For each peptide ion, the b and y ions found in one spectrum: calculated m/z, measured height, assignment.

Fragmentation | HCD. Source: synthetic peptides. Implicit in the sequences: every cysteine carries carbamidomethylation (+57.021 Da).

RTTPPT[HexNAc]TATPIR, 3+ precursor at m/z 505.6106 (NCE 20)
[486.303,999] y4
[385.256,849] y3
[557.341,799] y5
[658.388,769] y6
[857.436,280] b6
[958.484,110] b7
[329.698,100] y6 2+
[243.655,80] y4 2+
[175.119,70] y1
[565.788,60] b9 2+
[193.132,50] y3 2+

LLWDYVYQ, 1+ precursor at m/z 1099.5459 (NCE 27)
[691.345,999] b5
[790.413,999] b6
[528.282,789] b4
[310.140,709] y2
[227.175,260] b2
[953.477,220] b7
[147.076,160] y1
[572.271,150] y4
[413.255,140] b3
[409.208,90] y3
[873.378,90] y6
[687.298,50] y5

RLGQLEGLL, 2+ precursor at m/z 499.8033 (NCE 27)
[754.421,999] b7
[867.505,659] b8
[132.102,330] y1
[697.399,250] b6
[377.714,170] b7 2+
[568.357,120] b5
[245.186,80] y2
[455.272,80] b4
[349.203,60] b6 2+
[434.256,60] b8 2+
[302.207,30] y3
[284.682,20] b5 2+
[327.214,10] b3
[431.250,10] y4

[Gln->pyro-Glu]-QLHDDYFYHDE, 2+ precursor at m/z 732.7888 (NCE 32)
[400.146,999] y3
[592.236,709] b5
[755.299,689] b6
[902.368,689] b7
[362.182,559] b3
[659.262,410] b10 2+
[620.731,380] y9 2+
[477.209,330] b4
[563.210,270] y4
[1065.431,250] b8
[1103.395,240] y8
[873.341,140] y6
[988.368,140] y7
[601.749,130] b9 2+
[710.278,130] y5
[263.087,110] y2

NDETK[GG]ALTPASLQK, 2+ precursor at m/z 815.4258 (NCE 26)
[643.377,999] y6
[928.546,719] y9
[744.425,639] y7
[857.509,460] y8
[758.404,370] y13 2+
[987.474,300] b8
[886.427,240] b7
[1170.684,230] y10
[636.370,180] y11 2+
[773.342,180] b6
[702.305,160] b5
[230.077,140] b2
[359.120,140] b3
[460.167,130] b4
[1271.732,130] y11
[700.891,110] y12 2+
[275.171,100] y2
[475.287,90] y4
[585.846,80] y10 2+
[388.255,60] y3
[147.113,50] y1
[1355.680,50] b12
[1155.564,30] b10
[1483.739,30] b13
[546.325,20] y5
[1242.596,20] b11
[1400.774,20] y12

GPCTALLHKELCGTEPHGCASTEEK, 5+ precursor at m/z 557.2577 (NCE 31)
[558.243,999] y10 2+
[690.639,300] y18 3+
[701.799,290] y13 2+
[881.367,290] y8
[147.113,230] y1
[559.240,210] y15 3+
[276.155,200] y2
[155.081,180] b2
[315.112,140] b3
[509.717,130] y9 2+
[593.278,110] y5
[728.333,110] y19 3+
[781.814,100] y14 2+
[789.707,100] y21 3+
[664.315,90] y6
[600.281,80] b6
[838.356,80] y15 2+
[506.246,70] y4
[673.288,70] y12 2+
[824.345,70] y7
[766.028,60] y20 3+
[902.877,60] y16 2+
[966.925,60] y17 2+
[487.197,50] b5
[554.284,50] b10 2+
[644.952,50] y17 3+
[1115.479,50] y10
[416.160,40] b4
[690.842,40] b12 2+
[405.198,30] y3
[460.897,30] b12 3+
[706.989,30] b19 3+
[730.668,30] b20 3+
[823.390,30] y22 3+
[1095.498,30] b20 2+